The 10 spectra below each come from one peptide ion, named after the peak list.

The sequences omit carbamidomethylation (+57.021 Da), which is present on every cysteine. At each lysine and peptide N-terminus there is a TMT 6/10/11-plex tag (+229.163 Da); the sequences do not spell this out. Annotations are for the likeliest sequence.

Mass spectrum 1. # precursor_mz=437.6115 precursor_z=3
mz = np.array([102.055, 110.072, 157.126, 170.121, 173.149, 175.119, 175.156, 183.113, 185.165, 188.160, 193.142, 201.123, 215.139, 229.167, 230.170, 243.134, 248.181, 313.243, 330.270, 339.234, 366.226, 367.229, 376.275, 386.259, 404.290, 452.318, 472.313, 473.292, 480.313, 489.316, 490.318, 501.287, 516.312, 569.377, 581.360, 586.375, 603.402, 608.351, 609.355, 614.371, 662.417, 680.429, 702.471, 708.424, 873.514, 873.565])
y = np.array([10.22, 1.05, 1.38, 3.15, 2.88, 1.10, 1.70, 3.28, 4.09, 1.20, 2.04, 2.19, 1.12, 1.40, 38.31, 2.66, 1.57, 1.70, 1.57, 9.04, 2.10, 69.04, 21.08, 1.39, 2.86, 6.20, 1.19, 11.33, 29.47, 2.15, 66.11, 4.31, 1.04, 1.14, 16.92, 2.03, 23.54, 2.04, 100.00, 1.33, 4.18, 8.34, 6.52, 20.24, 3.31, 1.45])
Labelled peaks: imm. E = 102.055, imm. H = 110.072, int(IE-CO) = 215.139, whole tag = 230.170, int(IE) = 243.134, a1 = 339.234, b1 = 367.229, y1 = 376.275, a2 = 452.318, y2-NH3 = 473.292, b2 = 480.313, y2 = 490.318, a3 = 581.360, y3-NH3 = 586.375, y3 = 603.402, b3 = 609.355, a4 = 680.429, y4 = 702.471, b4 = 708.424
Sequences that fit:
#1 HIEVINK (confident, 99%)
Calculated mass: 1309.8124 Da; Error: +0.2 ppm; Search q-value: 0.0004; Order not fixed by the main ion series: none

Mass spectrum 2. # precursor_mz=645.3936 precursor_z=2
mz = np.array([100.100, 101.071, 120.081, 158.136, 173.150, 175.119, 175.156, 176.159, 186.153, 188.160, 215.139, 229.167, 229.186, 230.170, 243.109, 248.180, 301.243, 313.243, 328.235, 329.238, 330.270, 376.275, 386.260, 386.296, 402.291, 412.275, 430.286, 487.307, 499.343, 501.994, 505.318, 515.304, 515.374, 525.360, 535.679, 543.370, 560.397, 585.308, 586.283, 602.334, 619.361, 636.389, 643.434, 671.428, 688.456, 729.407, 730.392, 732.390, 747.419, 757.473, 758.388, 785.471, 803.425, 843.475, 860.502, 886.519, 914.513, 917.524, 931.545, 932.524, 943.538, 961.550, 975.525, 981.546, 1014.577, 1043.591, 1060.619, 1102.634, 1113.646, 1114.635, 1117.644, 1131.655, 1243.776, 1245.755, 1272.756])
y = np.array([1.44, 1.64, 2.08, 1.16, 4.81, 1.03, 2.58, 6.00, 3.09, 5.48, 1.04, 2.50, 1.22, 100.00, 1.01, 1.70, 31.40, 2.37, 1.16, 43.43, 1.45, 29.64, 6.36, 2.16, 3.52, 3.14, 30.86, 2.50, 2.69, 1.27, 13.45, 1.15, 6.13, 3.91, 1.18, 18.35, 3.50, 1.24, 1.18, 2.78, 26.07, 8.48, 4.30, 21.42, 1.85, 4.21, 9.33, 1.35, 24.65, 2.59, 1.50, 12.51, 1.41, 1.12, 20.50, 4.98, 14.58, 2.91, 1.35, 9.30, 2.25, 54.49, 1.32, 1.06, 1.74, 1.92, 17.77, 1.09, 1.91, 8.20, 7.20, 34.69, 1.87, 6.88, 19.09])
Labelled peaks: imm. Q = 101.071, int(TL) = 215.139, whole tag = 230.170, int(QN) = 243.109, a1 = 301.243, b1 = 329.238, y1 = 376.275, a2 = 402.291, b2-H2O = 412.275, b2 = 430.286, y2-H2O = 487.307, y2 = 505.318, a3 = 515.374, b3-H2O = 525.360, b3 = 543.370, y3-NH3 = 602.334, y3 = 619.361, precursor-H2O 2+ = 636.389, a4 = 643.434, b4 = 671.428, y4-H2O = 729.407, y4-NH3 = 730.392, y4 = 747.419, a5 = 757.473, b5 = 785.471, y5-NH3 = 843.475, y5 = 860.502, a6 = 886.519, b6 = 914.513, y6-H2O = 943.538, y6 = 961.550
Sequences that fit:
#1 VTLQNEK (confident, 99%)
Calculated mass: 1288.7756 Da; Error: -2.3 ppm; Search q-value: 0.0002; Order not fixed by the main ion series: none

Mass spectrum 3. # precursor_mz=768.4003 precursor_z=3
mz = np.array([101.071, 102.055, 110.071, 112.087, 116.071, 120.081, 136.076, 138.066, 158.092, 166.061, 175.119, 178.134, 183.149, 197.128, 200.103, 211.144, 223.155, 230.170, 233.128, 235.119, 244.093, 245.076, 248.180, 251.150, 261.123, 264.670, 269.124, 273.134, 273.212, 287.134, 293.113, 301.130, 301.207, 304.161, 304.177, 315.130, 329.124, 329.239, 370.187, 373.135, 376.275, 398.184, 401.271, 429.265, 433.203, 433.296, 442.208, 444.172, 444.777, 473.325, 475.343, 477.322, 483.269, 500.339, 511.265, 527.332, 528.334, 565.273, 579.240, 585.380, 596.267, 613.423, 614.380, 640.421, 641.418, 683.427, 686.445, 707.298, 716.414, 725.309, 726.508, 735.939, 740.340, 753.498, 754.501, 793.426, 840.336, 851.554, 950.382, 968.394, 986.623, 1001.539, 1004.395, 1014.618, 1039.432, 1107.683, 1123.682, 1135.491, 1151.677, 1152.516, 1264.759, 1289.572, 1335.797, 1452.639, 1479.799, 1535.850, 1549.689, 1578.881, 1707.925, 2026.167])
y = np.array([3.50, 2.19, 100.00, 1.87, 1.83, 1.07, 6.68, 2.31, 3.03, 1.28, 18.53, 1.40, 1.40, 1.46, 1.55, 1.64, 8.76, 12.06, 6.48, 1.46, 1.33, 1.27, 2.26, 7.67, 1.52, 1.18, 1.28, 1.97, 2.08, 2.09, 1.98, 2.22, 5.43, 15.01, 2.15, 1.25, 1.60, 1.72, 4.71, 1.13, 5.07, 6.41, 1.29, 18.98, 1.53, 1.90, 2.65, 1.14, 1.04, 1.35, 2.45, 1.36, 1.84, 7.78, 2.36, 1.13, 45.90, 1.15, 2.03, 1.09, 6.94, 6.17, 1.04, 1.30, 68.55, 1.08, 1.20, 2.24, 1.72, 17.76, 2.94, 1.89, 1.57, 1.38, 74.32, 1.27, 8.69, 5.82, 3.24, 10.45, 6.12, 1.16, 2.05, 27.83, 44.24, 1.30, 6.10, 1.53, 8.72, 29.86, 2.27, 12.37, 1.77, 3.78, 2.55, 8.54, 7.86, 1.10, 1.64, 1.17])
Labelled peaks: imm. Q = 101.071, imm. E = 102.055, imm. H = 110.071, imm. R-NH3 = 112.087, imm. Y = 136.076, y1-NH3 = 158.092, y1 = 175.119, int(LP-CO) = 183.149, int(AQ) = 200.103, int(LP) = 211.144, int(HL-CO) = 223.155, whole tag = 230.170, int(PY-CO) = 233.128, int(QD) = 244.093, int(DE) = 245.076, int(HL) = 251.150, int(PY) = 261.123, int(YH-CO) = 273.134, a1 = 273.212, y2-NH3 = 287.134, int(EY) = 293.113, int(YH) = 301.130, b1 = 301.207, y2 = 304.161, int(AQD) = 315.130, int(QDE) = 373.135, int(PYH) = 398.184, a2 = 401.271, b2 = 429.265, y3 = 433.203, int(AQDE) = 444.172, a3 = 500.339, int(LPYH) = 511.265, b3 = 528.334, y4-NH3 = 579.240, y4 = 596.267, a4 = 613.423, b4 = 641.418, y5-H2O = 707.298, y5 = 725.309, a5 = 726.508, b5 = 754.501, y6 = 840.336, b6 = 851.554, y7-H2O = 950.382, y7 = 968.394, a7 = 986.623, b7 = 1014.618, y8 = 1039.432, a8 = 1123.682, y9-NH3 = 1135.491, b8 = 1151.677, y9 = 1152.516, b9 = 1264.759, y10 = 1289.572, b10 = 1335.797, y11 = 1452.639, y12 = 1549.689, b12 = 1578.881, b13 = 1707.925
Sequences that fit:
#1 AQVILPYHLAQDEYEER (confident, 99%)
Calculated mass: 2302.1797 Da; Error: -0.3 ppm; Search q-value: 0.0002; Source protein: Adenylosuccinate synthetase (purA, P65884); Protein positions: 102-118; Order not fixed by the main ion series: none

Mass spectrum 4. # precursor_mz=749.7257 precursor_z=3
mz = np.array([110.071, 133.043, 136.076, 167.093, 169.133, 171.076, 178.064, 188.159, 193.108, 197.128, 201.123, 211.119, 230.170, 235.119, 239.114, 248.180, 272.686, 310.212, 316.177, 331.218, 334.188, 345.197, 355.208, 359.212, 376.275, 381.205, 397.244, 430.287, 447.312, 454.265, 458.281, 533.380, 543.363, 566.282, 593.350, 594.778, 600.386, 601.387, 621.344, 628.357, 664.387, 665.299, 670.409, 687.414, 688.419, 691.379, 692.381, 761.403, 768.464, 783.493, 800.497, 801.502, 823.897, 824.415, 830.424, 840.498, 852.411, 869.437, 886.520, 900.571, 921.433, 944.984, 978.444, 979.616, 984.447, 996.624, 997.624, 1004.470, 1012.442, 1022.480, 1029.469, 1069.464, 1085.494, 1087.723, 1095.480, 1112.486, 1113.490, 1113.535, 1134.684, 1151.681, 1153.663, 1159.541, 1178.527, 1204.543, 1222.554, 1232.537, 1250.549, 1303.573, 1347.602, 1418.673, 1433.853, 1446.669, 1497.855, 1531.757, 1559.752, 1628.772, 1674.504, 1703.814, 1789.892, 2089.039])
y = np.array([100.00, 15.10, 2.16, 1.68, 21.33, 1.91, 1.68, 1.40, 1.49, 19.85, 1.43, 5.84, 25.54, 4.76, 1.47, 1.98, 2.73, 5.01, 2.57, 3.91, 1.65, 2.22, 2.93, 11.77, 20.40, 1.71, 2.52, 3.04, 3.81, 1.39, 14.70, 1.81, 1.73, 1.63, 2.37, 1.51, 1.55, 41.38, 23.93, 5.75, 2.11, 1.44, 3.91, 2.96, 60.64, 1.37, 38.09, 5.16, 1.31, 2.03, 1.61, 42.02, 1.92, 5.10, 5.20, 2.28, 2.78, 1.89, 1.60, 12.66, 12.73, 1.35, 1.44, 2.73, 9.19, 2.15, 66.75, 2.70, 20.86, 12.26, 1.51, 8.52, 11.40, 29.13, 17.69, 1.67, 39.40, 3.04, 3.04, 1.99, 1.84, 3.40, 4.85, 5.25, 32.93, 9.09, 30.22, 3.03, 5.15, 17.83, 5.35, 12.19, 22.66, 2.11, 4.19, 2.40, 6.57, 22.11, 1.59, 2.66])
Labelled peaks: imm. H = 110.071, imm. C(cam) = 133.043, imm. Y = 136.076, int(PV-CO) = 169.133, int(PV) = 197.128, int(LS) = 201.123, int(TH-CO) = 211.119, whole tag = 230.170, int(HP) = 235.119, int(TH) = 239.114, y3 2+ = 272.686, int(PVL) = 310.212, a1 = 331.218, int(HPV) = 334.188, b1 = 359.212, y1 = 376.275, int(PVLS) = 397.244, a2 = 430.287, y2 = 447.312, int(PVLSG) = 454.265, b2 = 458.281, a3 = 593.350, y4 = 601.387, b3 = 621.344, a4 = 664.387, b9-H2O 2+ = 665.299, y5-H2O = 670.409, y5 = 688.419, b4 = 692.381, y6-H2O = 783.493, y6 = 801.502, b12 2+ = 823.897, a5 = 824.415, b5 = 852.411, y7 = 900.571, y15 2+ = 944.984, y8-H2O = 979.616, a6 = 984.447, y8 = 997.624, b6 = 1012.442, a7 = 1085.494, b7-H2O = 1095.480, b7 = 1113.490, y9 = 1134.684, a8 = 1222.554, b8-H2O = 1232.537, b8 = 1250.549, b9 = 1347.602, a10 = 1418.673, b10 = 1446.669, a11 = 1531.757, b11 = 1559.752, b12-H2O = 1628.772, b13 = 1703.814, y14 = 1789.892
Sequences that fit:
#1 EVYACCTHPVLSGPAK (confident, 99%)
Calculated mass: 2246.1593 Da; Error: -1.8 ppm; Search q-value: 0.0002; Source protein: Ribose-phosphate pyrophosphokinase (prs, P65236); Protein positions: 251-266; Order not fixed by the main ion series: none

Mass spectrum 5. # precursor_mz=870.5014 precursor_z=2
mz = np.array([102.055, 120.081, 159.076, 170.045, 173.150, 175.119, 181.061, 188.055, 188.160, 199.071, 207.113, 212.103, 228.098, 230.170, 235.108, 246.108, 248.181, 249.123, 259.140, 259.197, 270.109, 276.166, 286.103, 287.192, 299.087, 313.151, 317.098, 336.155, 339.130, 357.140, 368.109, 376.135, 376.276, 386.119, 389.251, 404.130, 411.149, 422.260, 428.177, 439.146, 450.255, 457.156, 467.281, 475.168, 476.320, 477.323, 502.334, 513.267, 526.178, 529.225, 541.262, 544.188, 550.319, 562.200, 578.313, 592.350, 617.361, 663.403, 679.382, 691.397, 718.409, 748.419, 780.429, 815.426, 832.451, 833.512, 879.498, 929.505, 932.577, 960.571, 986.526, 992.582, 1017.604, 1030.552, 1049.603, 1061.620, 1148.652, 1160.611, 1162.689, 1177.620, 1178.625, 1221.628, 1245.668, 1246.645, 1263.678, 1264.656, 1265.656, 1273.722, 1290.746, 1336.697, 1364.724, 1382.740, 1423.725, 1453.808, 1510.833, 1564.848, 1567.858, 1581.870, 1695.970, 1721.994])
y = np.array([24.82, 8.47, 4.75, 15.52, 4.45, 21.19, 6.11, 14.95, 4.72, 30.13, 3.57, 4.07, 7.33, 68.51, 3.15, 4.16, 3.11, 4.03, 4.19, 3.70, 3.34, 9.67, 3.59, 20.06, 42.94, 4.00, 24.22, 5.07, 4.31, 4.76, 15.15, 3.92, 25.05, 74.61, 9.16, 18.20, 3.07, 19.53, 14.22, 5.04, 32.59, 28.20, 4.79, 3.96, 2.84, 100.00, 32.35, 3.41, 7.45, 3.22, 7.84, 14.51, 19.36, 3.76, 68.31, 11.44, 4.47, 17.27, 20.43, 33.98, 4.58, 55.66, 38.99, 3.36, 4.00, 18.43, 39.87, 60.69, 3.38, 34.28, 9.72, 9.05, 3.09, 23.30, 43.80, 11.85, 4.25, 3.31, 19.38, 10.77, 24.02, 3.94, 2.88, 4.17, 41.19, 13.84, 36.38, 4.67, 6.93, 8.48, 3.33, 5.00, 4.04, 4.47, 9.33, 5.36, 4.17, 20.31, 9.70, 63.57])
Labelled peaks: whole tag = 230.170, a1 = 259.197, b1 = 287.192, y1 = 376.276, a2 = 422.260, b2 = 450.255, y2 = 477.323, a3 = 550.319, b3 = 578.313, y3 = 592.350, a4 = 663.403, y4 = 679.382, b4 = 691.397, y11-H2O 2+ = 718.409, b5 = 748.419, y5 = 780.429, y6 = 879.498, a7 = 932.577, b7 = 960.571, y7 = 992.582, y8 = 1049.603, b8 = 1061.620, b9 = 1148.652, y9 = 1162.689, b10-H2O = 1245.668, b10-NH3 = 1246.645, b10 = 1263.678, y10-NH3 = 1273.722, y10 = 1290.746, b11 = 1364.724, y11 = 1453.808
Sequences that fit:
#1 GYQLGIVTSDTK (confident, 99%)
Calculated mass: 1738.9871 Da; Error: +0.7 ppm; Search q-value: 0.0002; Order not fixed by the main ion series: none

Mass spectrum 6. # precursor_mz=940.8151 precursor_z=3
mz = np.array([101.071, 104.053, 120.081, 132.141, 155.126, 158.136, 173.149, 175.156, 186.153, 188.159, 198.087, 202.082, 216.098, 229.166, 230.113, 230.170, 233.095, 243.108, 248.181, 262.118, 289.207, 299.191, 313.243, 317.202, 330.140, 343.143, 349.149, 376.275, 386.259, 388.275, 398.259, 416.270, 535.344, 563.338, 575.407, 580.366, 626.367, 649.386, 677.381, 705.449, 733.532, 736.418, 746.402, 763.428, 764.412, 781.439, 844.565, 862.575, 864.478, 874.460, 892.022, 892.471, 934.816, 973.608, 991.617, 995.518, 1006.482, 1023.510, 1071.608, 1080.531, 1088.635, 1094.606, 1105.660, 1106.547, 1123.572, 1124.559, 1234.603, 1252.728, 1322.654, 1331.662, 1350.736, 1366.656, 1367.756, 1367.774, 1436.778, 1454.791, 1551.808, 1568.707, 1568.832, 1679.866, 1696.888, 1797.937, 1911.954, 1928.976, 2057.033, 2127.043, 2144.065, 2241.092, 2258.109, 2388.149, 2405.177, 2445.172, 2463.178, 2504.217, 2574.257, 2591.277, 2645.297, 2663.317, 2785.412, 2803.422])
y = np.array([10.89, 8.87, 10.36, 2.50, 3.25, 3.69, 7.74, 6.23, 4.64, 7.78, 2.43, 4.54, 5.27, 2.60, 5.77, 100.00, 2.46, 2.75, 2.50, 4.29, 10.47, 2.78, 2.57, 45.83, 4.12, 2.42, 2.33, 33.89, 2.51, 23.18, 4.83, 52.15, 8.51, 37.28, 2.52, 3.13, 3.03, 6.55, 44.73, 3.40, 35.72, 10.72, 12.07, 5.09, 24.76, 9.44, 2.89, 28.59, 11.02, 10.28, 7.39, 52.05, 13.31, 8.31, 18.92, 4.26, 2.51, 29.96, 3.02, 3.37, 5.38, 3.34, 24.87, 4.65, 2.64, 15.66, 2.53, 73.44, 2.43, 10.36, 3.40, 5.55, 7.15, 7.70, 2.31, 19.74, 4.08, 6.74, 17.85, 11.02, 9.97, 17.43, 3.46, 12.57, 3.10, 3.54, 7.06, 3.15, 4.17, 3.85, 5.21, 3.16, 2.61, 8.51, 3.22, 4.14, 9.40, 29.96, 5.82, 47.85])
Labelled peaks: imm. Q = 101.071, imm. M = 104.053, imm. F = 120.081, int(SQ-H2O) = 198.087, int(NS) = 202.082, int(SQ) = 216.098, int(TQ) = 230.113, whole tag = 230.170, int(MT) = 233.095, int(QN) = 243.108, int(FN) = 262.118, a1 = 289.207, b1 = 317.202, int(NSQ) = 330.140, int(FNS) = 349.149, y1 = 376.275, a2 = 388.275, b2-H2O = 398.259, b2 = 416.270, a3 = 535.344, b3 = 563.338, a4 = 649.386, b4 = 677.381, y2 = 733.532, a5 = 736.418, b5-H2O = 746.402, b5 = 764.412, y3-H2O = 844.565, y3 = 862.575, a6 = 864.478, b6-H2O = 874.460, b6 = 892.471, precursor-H2O 3+ = 934.816, y4-H2O = 973.608, y4 = 991.617, a7 = 995.518, b7-NH3 = 1006.482, b7 = 1023.510, y5-NH3 = 1088.635, y5 = 1105.660, b8-H2O = 1106.547, b8 = 1124.559, b9-H2O = 1234.603, y6 = 1252.728, y7-NH3 = 1350.736, b10 = 1366.656, y7 = 1367.756, y8-H2O = 1436.778, y8 = 1454.791, y9-NH3 = 1551.808, b12 = 1568.707, y9 = 1568.832, y10-NH3 = 1679.866, y10 = 1696.888, y11 = 1797.937, y12-NH3 = 1911.954, y12 = 1928.976, y13 = 2057.033, y14-NH3 = 2127.043, y14 = 2144.065, y15-NH3 = 2241.092, y15 = 2258.109, y16-NH3 = 2388.149, y16 = 2405.177, b17 = 2445.172
Sequences that fit:
#1 SVFNSQMTQNSDFNEEKK (confident, 99%)
Calculated mass: 2819.4368 Da; Error: -4.7 ppm; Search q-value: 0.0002; Order not fixed by the main ion series: none

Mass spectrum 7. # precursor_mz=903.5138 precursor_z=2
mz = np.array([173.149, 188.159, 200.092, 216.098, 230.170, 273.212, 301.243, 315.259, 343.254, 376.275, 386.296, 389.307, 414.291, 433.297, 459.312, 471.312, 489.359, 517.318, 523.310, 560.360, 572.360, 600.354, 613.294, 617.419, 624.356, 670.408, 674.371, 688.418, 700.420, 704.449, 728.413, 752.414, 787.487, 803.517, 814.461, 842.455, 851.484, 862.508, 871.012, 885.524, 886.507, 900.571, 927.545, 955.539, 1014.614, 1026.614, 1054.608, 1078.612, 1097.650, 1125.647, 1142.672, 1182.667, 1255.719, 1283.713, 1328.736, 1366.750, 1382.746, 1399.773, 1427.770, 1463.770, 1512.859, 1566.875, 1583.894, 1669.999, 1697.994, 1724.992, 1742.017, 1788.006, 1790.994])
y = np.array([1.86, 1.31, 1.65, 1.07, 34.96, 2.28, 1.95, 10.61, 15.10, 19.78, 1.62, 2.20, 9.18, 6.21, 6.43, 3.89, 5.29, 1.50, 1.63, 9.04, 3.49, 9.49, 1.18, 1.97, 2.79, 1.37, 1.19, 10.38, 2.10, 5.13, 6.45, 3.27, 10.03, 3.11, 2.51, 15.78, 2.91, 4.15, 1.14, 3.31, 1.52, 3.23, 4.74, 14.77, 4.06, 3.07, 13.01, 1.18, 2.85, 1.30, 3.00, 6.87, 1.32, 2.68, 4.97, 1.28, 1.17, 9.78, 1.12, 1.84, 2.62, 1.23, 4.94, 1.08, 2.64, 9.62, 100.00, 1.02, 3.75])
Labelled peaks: whole tag = 230.170, a1 = 315.259, b1 = 343.254, y1 = 376.275, a2 = 386.296, b2 = 414.291, y2-CH4SO = 459.312, b3 = 471.312, y2 = 523.310, y3-CH4SO = 560.360, a4 = 572.360, b4 = 600.354, y3 = 624.356, y4-CH4SO = 688.418, a5 = 700.420, b5 = 728.413, y4 = 752.414, y5-CH4SO = 787.487, a6 = 814.461, b6 = 842.455, y5 = 851.484, y6-CH4SO = 900.571, a7 = 927.545, b7 = 955.539, y7-CH4SO = 1014.614, a8 = 1026.614, b8 = 1054.608, y7 = 1078.612, y8-CH4SO = 1142.672, b9 = 1182.667, a10 = 1255.719, b10 = 1283.713, y10-CH4SO = 1328.736, b11-CH4SO = 1366.750, y11-CH4SO = 1399.773, y11 = 1463.770
Sequences that fit:
#1 IAGEQNIVQTM[Oxidation]K (confident, 99%)
Calculated mass: 1805.0123 Da; Error: +0.4 ppm; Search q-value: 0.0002; Source protein: Phosphate acyltransferase (plsX, P65738); Protein positions: 309-320; Order not fixed by the main ion series: none

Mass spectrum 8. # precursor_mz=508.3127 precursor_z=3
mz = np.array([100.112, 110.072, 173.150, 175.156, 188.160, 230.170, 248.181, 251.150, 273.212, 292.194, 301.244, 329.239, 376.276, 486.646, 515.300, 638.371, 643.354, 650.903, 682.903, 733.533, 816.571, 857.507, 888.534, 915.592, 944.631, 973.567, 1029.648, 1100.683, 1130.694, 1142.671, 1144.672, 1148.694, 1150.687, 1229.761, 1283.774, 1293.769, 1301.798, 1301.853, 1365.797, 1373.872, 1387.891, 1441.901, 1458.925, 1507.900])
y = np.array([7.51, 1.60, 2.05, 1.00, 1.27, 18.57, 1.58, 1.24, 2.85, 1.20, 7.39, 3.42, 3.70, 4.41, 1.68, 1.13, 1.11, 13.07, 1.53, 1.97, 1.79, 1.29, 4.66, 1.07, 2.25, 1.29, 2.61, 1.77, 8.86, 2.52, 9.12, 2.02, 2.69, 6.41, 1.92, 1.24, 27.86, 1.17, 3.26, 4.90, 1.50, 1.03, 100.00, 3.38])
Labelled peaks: whole tag = 230.170, a1 = 301.244, b1 = 329.239, y1 = 376.276, b3 = 515.300, y2 = 733.533, y3-CH4SO = 816.571, y4-CH4SO = 944.631, y6-CH4SO = 1130.694
Sequences that fit:
#1 VGEQM[Oxidation]KK (probable, 90%)
Calculated mass: 1521.9157 Da; Error: +0.4 ppm; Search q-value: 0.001; Source protein: Ribosome-binding factor A (rbfA, P65966); Protein positions: 9-15; Order not fixed by the main ion series: G2-E3, Q4-M5

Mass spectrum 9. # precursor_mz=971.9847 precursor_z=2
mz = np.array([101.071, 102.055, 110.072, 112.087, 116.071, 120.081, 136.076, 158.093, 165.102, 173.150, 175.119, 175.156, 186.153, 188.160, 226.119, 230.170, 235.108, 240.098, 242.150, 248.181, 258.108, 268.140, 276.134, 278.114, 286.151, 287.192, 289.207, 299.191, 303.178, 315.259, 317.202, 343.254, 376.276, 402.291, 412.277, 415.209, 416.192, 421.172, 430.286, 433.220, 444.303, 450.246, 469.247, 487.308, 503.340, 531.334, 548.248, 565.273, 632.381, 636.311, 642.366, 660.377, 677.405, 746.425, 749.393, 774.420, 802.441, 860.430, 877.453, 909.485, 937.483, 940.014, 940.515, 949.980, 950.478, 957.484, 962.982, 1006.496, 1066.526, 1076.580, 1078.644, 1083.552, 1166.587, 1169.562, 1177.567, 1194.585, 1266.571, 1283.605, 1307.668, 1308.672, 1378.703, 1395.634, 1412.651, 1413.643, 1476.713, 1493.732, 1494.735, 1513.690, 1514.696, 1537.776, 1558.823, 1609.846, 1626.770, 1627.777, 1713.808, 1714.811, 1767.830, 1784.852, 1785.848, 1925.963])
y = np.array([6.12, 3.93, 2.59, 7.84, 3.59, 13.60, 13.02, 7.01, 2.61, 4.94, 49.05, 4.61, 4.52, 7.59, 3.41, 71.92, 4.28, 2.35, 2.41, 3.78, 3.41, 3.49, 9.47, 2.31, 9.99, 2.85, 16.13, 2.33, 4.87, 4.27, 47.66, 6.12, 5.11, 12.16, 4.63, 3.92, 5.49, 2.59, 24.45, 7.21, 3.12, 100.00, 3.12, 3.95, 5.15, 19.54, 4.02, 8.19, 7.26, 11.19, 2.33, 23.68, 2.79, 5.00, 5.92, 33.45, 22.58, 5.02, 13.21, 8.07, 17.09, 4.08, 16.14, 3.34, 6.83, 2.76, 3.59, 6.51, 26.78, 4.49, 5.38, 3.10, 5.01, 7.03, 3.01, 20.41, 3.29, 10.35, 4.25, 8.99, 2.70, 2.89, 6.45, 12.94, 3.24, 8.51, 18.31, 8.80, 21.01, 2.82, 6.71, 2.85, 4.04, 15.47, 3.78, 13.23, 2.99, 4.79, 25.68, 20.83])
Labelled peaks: imm. Q = 101.071, imm. E = 102.055, imm. R-NH3 = 112.087, imm. F = 120.081, imm. Y = 136.076, y1-NH3 = 158.093, y1 = 175.119, whole tag = 230.170, int(EQ-H2O) = 240.098, int(QI) = 242.150, int(EQ) = 258.108, int(FQ) = 276.134, int(NY) = 278.114, y2-NH3 = 286.151, a1 = 289.207, y2 = 303.178, b1 = 317.202, a2 = 402.291, b2-H2O = 412.277, int(YEQ) = 421.172, b2 = 430.286, y3-NH3 = 433.220, y3 = 450.246, a3 = 503.340, b3 = 531.334, y4-NH3 = 548.248, y4 = 565.273, a4 = 632.381, y5 = 636.311, b4-H2O = 642.366, b4 = 660.377, a5 = 746.425, y6 = 749.393, b5 = 774.420, y7-NH3 = 860.430, y7 = 877.453, a6 = 909.485, b6 = 937.483, precursor-H2O 2+ = 962.982, y8 = 1006.496, b7 = 1066.526, a8 = 1166.587, y9 = 1169.562, b8-NH3 = 1177.567, b8 = 1194.585, y10-NH3 = 1266.571, y10 = 1283.605, b9 = 1307.668, b10 = 1378.703, y11 = 1412.651, b11-NH3 = 1476.713, b11 = 1493.732, y12 = 1513.690, y13 = 1626.770
Sequences that fit:
#1 SLTENYEQIADFQR (confident, 99%)
Calculated mass: 1941.9635 Da; Error: -4.5 ppm; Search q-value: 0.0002; Order not fixed by the main ion series: none

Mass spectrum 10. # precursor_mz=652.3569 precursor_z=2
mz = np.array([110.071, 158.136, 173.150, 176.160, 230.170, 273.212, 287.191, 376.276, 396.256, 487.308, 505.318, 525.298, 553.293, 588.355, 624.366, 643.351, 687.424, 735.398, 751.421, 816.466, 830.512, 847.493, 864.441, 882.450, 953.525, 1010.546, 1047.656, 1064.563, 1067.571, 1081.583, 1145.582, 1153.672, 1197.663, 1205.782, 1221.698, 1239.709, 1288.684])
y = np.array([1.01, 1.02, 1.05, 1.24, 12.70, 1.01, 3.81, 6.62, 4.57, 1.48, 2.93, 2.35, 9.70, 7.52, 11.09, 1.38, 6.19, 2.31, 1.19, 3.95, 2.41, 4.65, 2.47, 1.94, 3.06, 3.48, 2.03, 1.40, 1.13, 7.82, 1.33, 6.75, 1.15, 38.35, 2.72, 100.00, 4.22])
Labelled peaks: imm. H = 110.071, whole tag = 230.170, b1 = 287.191, y1 = 376.276, a2 = 396.256, y2-H2O = 487.308, y2 = 505.318, a3 = 525.298, b3 = 553.293, y3-CH4SO = 588.355, precursor-H2O 2+ = 643.351, y4-CH4SO = 687.424, b5-CH4SO = 735.398, y4 = 751.421, y5-CH4SO = 816.466, b6-CH4SO = 864.441, y6-CH4SO = 953.525
Sequences that fit:
#1 GHEVM[Oxidation]EK (probable, 90%)
Calculated mass: 1302.7008 Da; Error: -1.2 ppm; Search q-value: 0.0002; Source protein: Probable endonuclease 4 (nfo, P63537); Protein positions: 53-59; Order not fixed by the main ion series: H2-E3, V4-M5

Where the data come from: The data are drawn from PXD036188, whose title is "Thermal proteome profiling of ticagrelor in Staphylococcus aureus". Sample species: Staphylococcus aureus. Digestion: trypsin. The data come from Q Exactive.